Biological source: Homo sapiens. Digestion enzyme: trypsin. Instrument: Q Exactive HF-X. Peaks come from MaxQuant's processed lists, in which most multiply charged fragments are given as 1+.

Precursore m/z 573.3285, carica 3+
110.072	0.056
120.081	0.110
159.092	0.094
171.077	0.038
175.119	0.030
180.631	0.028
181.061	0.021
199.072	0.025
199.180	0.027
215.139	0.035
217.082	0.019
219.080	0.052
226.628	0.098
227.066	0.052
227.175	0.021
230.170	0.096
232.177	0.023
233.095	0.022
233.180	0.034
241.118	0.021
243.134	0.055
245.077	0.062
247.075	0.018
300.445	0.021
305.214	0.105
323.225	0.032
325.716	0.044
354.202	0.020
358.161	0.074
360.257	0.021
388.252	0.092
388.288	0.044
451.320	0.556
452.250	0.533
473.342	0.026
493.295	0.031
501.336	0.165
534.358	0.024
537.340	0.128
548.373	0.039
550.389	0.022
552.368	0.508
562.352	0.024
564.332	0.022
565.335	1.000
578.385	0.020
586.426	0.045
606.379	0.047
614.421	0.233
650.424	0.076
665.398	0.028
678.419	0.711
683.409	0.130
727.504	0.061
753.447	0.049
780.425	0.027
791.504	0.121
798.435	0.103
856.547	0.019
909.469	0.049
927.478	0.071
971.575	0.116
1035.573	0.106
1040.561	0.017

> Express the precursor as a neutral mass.
1716.964 Da, obtained as 3 × (m/z − 1.00728).

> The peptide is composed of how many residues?
It has 9 residues.

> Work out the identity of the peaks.
internal LL-28 (199.180), internal IE-28 (215.139), internal ED-28 (217.082), internal DM-28 (219.080), internal ED-18 (227.066), internal LL (227.175), internal MT (233.095), internal IE (243.134), internal ED (245.077), internal DM (247.075), cleaved tag (305.214), internal IED (358.161), y1 (451.320), b1 (452.250), b2-64 (501.336), y2-18 (534.358), a2 (537.340), y2 (552.368), b2 (565.335), b3-64 (614.421), a3 (650.424), y3-18 (665.398), b3 (678.419), y3 (683.409), b4-64 (727.504), y4-18 (780.425), b4 (791.504), y4 (798.435), b5-64 (856.547), y5-18 (909.469), y5 (927.478), b6-64 (971.575), b6 (1035.573), y6 (1040.561)

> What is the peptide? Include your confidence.
(tmtpro)-M(ox)LLIEDMTK(tmtpro) (prob. 99%)

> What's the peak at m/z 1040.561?
At m/z 1040.561 the ion is y6, which denotes the last 6 residues (IEDMTK), charge 1+.

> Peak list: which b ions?
b1, b2, b3, b4 and b6.